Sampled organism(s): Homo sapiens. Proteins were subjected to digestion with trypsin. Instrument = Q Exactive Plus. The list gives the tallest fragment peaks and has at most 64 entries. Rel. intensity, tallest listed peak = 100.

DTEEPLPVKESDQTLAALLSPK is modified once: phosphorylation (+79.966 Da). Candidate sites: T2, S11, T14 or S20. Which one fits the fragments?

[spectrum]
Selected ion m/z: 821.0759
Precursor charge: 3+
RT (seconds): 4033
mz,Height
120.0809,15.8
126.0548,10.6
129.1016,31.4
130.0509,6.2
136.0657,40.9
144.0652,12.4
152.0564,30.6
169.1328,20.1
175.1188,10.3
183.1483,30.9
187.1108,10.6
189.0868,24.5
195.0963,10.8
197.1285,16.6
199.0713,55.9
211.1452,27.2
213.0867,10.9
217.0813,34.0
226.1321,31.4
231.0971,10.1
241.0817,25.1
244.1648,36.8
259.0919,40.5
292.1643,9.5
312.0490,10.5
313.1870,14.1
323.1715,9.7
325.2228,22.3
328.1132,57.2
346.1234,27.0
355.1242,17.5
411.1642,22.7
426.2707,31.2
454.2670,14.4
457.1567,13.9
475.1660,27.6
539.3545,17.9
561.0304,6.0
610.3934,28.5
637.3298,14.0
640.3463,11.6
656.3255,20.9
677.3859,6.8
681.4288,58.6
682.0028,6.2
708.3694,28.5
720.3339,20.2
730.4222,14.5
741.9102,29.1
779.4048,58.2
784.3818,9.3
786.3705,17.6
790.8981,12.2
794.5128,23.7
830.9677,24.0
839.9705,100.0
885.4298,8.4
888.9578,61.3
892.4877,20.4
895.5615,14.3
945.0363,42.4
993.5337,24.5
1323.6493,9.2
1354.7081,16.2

The peptide is DTEEPLPVKESDQTLAALLS[Phospho]PK, with the modification on S20. y3 at 411.1642, y6 at 708.3694 and y7 at 779.4048: consistent with S20, not with T14. For y6 at 708.3694, y7 at 779.4048 and y9 at 993.5337, S20 gives a match and placement on S11 gives none. Looking at b2 at 217.0813, y7 at 779.4048 and y16^2 at 888.9578, the match is with S20, not with T2.

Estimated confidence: 99%
Identified fragments:
| m/z | ion |
|---|---|
| 244.16 | y2 |
| 411.16 | y3 |
| 637.33 | y5 |
| 708.37 | y6 |
| 779.40 | y7 |
| 892.49 | y8 |
| 993.53 | y9 |
| 1323.65 | y12 |
| 790.90 | y14^2 |
| 888.96 | y16^2 |
| 217.08 | b2 |
| 346.12 | b3 |
| 475.17 | b4 |
| 129.10 | y1-H2O |
| 313.19 | y3-H3PO4 |
| 426.27 | y4-H3PO4 |
| 539.35 | y5-H3PO4 |
| 610.39 | y6-H3PO4 |
| 681.43 | y7-H3PO4 |
| 794.51 | y8-H3PO4 |
| 895.56 | y9-H3PO4 |
| 1354.71 | y13-H3PO4 |
| 741.91 | y14-H3PO4^2 |
| 839.97 | y16-H3PO4^2 |
| 945.04 | y18-H3PO4^2 |
| 199.07 | b2-H2O |
| 328.11 | b3-H2O |
| 457.16 | b4-H2O |
| 189.09 | a2 |
| 169.13 | PV-CO internal |
| 183.15 | PL-CO internal |
| 197.13 | PV internal |
| 211.15 | PL internal |
| 213.09 | TE-H2O internal |
| 231.10 | TE internal |
| 241.08 | EE-H2O internal |
| 259.09 | EE internal |
| 325.22 | PVK internal |
| 454.27 | PVKE internal |
| 656.33 | PVKESD internal |